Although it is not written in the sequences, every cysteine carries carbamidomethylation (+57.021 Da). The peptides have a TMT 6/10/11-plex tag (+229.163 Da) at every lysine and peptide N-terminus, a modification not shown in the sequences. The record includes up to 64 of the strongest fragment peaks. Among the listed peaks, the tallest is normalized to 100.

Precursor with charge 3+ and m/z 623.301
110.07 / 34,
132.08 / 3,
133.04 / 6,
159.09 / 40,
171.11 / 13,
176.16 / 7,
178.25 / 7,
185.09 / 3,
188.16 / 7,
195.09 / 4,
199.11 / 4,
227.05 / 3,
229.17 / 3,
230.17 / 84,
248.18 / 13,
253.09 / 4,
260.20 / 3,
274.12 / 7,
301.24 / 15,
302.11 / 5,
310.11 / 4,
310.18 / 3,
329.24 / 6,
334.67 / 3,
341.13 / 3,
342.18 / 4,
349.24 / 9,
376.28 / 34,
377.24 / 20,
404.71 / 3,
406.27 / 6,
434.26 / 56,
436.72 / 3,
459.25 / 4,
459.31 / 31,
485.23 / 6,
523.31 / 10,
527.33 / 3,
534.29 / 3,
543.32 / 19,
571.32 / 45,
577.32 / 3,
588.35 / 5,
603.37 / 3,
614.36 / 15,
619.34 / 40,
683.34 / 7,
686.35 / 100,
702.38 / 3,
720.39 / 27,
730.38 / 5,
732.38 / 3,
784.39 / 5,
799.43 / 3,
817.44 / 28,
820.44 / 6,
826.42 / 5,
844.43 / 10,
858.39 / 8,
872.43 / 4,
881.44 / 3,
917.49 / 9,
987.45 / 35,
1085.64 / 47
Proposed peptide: FGHDWDPTCM[Oxidation]K 0.99
Formula: C77[13C]8H124N18[15N]2O23S2
Calculated monoisotopic mass: 1866.8799 Da
Share of listed intensity explained: 78%
Cleavages seen: 10 of 10
Taxon: Homo sapiens
Measured neutral mass: 1866.881 Da
Labelled peaks:
110.07 / 34 "H immonium",
132.08 / 3 "unknown",
133.04 / 6 "C(cam) immonium",
159.09 / 40 "W immonium",
171.11 / 13 "PT-CO internal",
176.16 / 7 "unknown",
178.25 / 7 "unknown",
185.09 / 3 "unknown",
188.16 / 7 "unknown",
195.09 / 4 "GH internal",
199.11 / 4 "PT internal",
227.05 / 3 "unknown",
229.17 / 3 "unknown",
230.17 / 84 "whole tag",
248.18 / 13 "unknown",
253.09 / 4 "HD internal",
260.20 / 3 "unknown",
274.12 / 7 "DW-CO internal",
301.24 / 15 "unknown",
302.11 / 5 "DW internal",
310.11 / 4 "GHD internal",
310.18 / 3 "y3-CH4SO++",
329.24 / 6 "unknown",
334.67 / 3 "b4-H2O++",
341.13 / 3 "unknown",
342.18 / 4 "y3++",
349.24 / 9 "a1+",
376.28 / 34 "y1+",
377.24 / 20 "b1+",
404.71 / 3 "unknown",
406.27 / 6 "a2+",
434.26 / 56 "b2+",
436.72 / 3 "b5++",
459.25 / 4 "unknown",
459.31 / 31 "y2-CH4SO+",
485.23 / 6 "b6-H2O++",
523.31 / 10 "y2+",
527.33 / 3 "unknown",
534.29 / 3 "unknown",
543.32 / 19 "a3+",
571.32 / 45 "b3+",
577.32 / 3 "unknown",
588.35 / 5 "unknown",
603.37 / 3 "unknown",
614.36 / 15 "unknown",
619.34 / 40 "y3-CH4SO+",
683.34 / 7 "y3+",
686.35 / 100 "b4+",
702.38 / 3 "unknown",
720.39 / 27 "y4-CH4SO+",
730.38 / 5 "unknown",
732.38 / 3 "unknown",
784.39 / 5 "y4+",
799.43 / 3 "unknown",
817.44 / 28 "y5-CH4SO+",
820.44 / 6 "unknown",
826.42 / 5 "unknown",
844.43 / 10 "a5+",
858.39 / 8 "unknown",
872.43 / 4 "b5+",
881.44 / 3 "y5+",
917.49 / 9 "unknown",
987.45 / 35 "b6+",
1085.64 / 47 "unknown"

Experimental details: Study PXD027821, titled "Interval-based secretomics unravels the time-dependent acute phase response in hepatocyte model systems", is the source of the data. The sample was sourced from Homo sapiens. Sample conditions: material: secretome (cell culture supernatant). enzyme=trypsin. The mass spectrometer used for acquisition was Q Exactive.